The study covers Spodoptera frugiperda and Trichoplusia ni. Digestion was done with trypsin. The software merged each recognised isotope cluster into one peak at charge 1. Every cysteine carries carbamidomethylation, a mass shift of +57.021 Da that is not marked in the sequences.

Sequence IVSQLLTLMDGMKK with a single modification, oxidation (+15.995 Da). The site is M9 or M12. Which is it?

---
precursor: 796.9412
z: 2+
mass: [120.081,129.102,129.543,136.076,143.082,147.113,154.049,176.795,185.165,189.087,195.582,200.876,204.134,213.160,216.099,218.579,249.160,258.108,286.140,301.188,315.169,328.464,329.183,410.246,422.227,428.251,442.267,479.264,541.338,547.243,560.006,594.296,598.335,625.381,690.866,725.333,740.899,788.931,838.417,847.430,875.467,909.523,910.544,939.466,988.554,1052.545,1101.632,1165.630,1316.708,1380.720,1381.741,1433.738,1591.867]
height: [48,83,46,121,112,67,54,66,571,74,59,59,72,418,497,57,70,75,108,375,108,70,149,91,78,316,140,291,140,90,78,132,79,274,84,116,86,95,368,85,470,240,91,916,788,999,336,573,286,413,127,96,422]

Ion evidence (y4 at 479.264 and y5 at 594.296) fits M12, not M9. The modified residue is M12: IVSQLLTLMDGM(+15.99)KK.

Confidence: near certain
Ions assigned: y1 (147.113), y4 (479.264), y5 (594.296), y6 (725.333), y7 (838.417), y8 (939.466), y9 (1052.545), y10 (1165.630), y12 (1380.720), y12++ (690.866), b2 (213.160), b4 (428.251), b5 (541.338), y1-H2O (129.102), y8-CH4SO (875.467), y9-CH4SO (988.554), y10-CH4SO (1101.632), a2 (185.165), SQ internal (216.099), VSQ internal (315.169), SQL internal (329.183), SQLL internal (442.267)